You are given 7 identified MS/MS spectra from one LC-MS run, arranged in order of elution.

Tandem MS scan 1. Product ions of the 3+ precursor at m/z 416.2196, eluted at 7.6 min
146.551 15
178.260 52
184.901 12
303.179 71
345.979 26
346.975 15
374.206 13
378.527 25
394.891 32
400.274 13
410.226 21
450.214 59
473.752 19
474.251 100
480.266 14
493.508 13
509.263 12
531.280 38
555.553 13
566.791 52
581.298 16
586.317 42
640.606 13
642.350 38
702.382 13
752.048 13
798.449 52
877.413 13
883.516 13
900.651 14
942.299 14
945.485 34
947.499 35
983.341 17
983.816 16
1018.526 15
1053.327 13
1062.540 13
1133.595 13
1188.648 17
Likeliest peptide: ERM(ox)RRGQNAL
Conf.: very high
PTMs: oxidation on M3 | Calculated monoisotopic mass: 1245.6360 Da | Precursor mass error: +0.7 ppm | Bond coverage: 7 of 9 | Order not fixed by the main ion series: E1-R2, R5-G6
Annotated peaks: 642.35 z6, 798.45 z7, 945.49 z8, 303.18 c2, 450.21 c3, 410.23 c6^2, 947.50 c7, 474.25 c7^2, 531.28 c8^2, 566.79 c9^2, 394.89 precursor-64^3

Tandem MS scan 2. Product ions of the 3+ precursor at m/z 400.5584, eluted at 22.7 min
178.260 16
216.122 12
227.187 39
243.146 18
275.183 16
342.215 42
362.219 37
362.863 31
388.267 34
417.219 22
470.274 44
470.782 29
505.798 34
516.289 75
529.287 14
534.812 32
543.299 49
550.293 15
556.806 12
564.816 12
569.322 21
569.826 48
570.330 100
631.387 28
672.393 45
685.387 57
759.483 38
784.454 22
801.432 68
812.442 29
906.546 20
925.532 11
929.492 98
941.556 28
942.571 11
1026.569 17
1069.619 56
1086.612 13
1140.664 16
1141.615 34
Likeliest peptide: DQRVREQRI
Conf.: very high
PTMs: none | Calculated monoisotopic mass: 1198.6531 Da | Precursor mass error: +0.3 ppm | Bond coverage: 8 of 8 | Order not fixed by the main ion series: none
Annotated peaks: 529.29 z4, 685.39 z5, 784.45 z6, 470.78 z7^2, 534.81 z8^2, 417.22 c3, 516.29 c4, 672.39 c5, 801.43 c6, 929.49 c7, 543.30 c8^2, 470.27 y7-17^2, 1069.62 z8+1

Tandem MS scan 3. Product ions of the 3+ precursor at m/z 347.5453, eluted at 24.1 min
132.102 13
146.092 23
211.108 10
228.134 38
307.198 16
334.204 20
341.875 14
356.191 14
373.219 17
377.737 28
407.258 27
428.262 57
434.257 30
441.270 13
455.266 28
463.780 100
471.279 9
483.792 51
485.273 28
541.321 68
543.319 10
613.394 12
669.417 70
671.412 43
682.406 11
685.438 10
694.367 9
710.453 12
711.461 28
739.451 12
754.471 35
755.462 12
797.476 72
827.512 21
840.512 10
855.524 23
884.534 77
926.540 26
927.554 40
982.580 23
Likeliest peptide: VQQKRPTAL
Conf.: very high
PTMs: none | Calculated monoisotopic mass: 1039.6138 Da | Precursor mass error: +0.2 ppm | Bond coverage: 7 of 8 | Order not fixed by the main ion series: R5-P6
Annotated peaks: 132.10 y1, 685.44 y6, 471.28 y8^2, 541.32 z5, 669.42 z6, 797.48 z7, 228.13 b2, 356.19 b3, 455.27 b8^2, 373.22 c3, 754.47 c6, 377.74 c6^2, 855.52 c7, 428.26 c7^2, 463.78 c8^2, 926.54 z8+1, 211.11 b2-17, 341.88 precursor-17^3

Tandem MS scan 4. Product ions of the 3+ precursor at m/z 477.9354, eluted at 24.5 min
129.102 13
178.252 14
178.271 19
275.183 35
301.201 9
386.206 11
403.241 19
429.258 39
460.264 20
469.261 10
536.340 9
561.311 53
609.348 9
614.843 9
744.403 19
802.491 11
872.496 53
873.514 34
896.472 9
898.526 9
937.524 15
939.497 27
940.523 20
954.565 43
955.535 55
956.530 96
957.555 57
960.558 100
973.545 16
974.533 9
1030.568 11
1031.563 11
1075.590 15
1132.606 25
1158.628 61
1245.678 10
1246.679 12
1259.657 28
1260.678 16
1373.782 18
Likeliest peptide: RTQGTKIASDGLKG
Conf.: very high
PTMs: none | Calculated monoisotopic mass: 1430.7841 Da | Precursor mass error: +0.2 ppm | Bond coverage: 12 of 13 | Order not fixed by the main ion series: A8-S9
Annotated peaks: 301.20 z3, 744.40 z8, 872.50 z9, 973.55 z10, 1030.57 z11, 1158.63 z12, 1259.66 z13, 614.84 b12^2, 275.18 c2, 403.24 c3, 460.26 c4, 561.31 c5, 802.49 c7, 960.56 c9, 1075.59 c10, 1132.61 c11, 1245.68 c12, 1373.78 c13, 1260.68 z13+1, 1031.56 z11+i, 1246.68 c12+i

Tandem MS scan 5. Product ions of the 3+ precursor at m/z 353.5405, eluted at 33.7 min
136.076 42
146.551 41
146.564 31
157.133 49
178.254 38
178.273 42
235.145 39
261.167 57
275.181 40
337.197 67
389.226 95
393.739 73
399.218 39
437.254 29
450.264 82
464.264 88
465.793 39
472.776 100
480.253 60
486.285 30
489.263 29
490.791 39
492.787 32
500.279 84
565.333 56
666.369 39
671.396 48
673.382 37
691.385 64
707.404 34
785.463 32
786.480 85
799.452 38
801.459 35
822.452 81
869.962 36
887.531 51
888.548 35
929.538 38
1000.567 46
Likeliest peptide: SRQQRLSAL
Conf.: very high
PTMs: none | Calculated monoisotopic mass: 1057.5992 Da | Precursor mass error: +0.4 ppm | Bond coverage: 7 of 8 | Order not fixed by the main ion series: Q4-R5
Annotated peaks: 486.29 y8^2, 671.40 z6, 799.45 z7, 464.26 b8^2, 261.17 c2, 389.23 c3, 673.38 c5, 337.20 c5^2, 786.48 c6, 393.74 c6^2, 437.25 c7^2, 472.78 c8^2, 785.46 c6-1

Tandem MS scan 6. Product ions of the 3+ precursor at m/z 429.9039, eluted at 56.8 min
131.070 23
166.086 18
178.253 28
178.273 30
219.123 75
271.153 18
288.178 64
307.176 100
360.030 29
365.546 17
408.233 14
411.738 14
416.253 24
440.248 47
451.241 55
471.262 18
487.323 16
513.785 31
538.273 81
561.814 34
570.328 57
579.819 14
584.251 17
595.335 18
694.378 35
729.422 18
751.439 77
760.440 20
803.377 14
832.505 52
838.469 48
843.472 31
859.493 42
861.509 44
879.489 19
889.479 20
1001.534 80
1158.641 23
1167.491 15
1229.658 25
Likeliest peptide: NRYSRKGFLF
Conf.: very high
PTMs: none | Calculated monoisotopic mass: 1286.6884 Da | Precursor mass error: +1.1 ppm | Bond coverage: 8 of 9 | Order not fixed by the main ion series: N1-R2
Annotated peaks: 166.09 y1, 595.34 z5, 751.44 z6, 838.47 z7, 1001.53 z8, 271.15 b2, 561.81 b9^2, 288.18 c2, 451.24 c3, 538.27 c4, 694.38 c5, 411.74 c6^2, 879.49 c7, 440.25 c7^2, 513.79 c8^2, 570.33 c9^2, 1158.64 z9+1

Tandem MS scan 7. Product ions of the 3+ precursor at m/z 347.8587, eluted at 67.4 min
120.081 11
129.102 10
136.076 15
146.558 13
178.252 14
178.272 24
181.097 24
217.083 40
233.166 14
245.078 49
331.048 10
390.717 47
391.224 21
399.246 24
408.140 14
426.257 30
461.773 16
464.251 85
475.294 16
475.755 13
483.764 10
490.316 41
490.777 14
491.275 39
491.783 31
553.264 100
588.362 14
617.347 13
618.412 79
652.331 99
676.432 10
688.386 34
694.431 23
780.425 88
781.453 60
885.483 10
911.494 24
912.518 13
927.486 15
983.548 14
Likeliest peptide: DEYKVKFL
Conf.: very high
PTMs: none | Calculated monoisotopic mass: 1040.5542 Da | Precursor mass error: +0.0 ppm | Bond coverage: 6 of 7 | Order not fixed by the main ion series: D1-E2
Annotated peaks: 399.25 y6^2, 490.32 z4, 618.41 z5, 245.08 b2, 408.14 b3, 553.26 c4, 652.33 c5, 780.43 c6, 390.72 c6^2, 927.49 c7, 464.25 c7^2, 217.08 a2, 120.08 F immonium, 136.08 Y immonium

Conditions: The sample was prepared from Homo sapiens. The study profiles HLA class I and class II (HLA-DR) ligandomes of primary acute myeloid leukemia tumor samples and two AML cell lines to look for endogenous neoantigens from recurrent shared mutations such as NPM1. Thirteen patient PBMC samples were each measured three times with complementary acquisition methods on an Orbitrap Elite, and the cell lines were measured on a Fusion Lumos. Conditions of this sample: clinical group: acute myeloid leukemia; extract: HLA-bound peptides (immunoprecipitation). Prep note: protease digestion skipped. Fragmentation mode: EThcD.